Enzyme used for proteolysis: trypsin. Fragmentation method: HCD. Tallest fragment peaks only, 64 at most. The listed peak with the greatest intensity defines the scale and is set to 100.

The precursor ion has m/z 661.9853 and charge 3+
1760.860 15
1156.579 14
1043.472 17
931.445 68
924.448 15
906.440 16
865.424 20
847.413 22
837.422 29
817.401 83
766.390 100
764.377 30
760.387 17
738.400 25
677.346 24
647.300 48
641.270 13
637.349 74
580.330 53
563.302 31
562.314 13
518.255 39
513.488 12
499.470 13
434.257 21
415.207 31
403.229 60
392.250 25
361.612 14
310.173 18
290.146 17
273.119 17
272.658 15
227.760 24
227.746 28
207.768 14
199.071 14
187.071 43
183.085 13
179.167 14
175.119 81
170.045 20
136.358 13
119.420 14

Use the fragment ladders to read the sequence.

Precursor at m/z 661.9853 and 3+, hence neutral mass 1982.934 Da.

y series, reading in from the C-terminus, initial value water plus a proton (19.018):
y1 175.119: +156.101 = R
y2 290.146: +115.027 = D
y3 403.229: +113.083 = L/I
y4 518.255: +115.026 = D
y5 647.300: +129.045 = E
y6 760.387: +113.087 = L/I
y7 817.401: +57.014 = G
y8 931.445: +114.044 = N
MH+ minus the last y ion: 1052.50 = an open gap

b-ion ladder, read starting at the N-terminus, from a single proton (1.007):
b1 392.250: +391.243 = S with the terminal +304.21
b3 580.330: +188.080 = a gap that could be G + M, or S + T
b4 637.349: +57.019 = G
b5 766.390: +129.041 = E
b6 837.422: +71.032 = A
b7 924.448: +87.026 = S

Joining the ladders at b 924.448 and y 931.445: 129.06 = E

Together the steps give (+304.21)-S<188.080>GEASENGLEDLDR, with each open stretch written as its mass. I and L are not distinguished.

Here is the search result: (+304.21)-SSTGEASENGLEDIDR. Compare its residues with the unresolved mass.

188.080: ST, 188.080 by calculation
Total: 1982.935 Da calculated, 1982.934 Da from the precursor.

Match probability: 99%
Fragment matches:
  175.119 y1 +R
  290.146 y2 +D
  403.229 y3 +I
  518.255 y4 +D
  647.300 y5 +E
  760.387 y6 +L
  817.401 y7 +G
  931.445 y8 +N
  392.250 b1 +(+304.21)-S
  580.330 b3 +ST
  637.349 b4 +G
  766.390 b5 +E
  837.422 b6 +A
  924.448 b7 +S
  273.119 y2-NH3
  1043.472 y9-NH3
  562.314 b3-H2O
  906.440 b7-H2O
  738.400 a5
  187.071 internal GE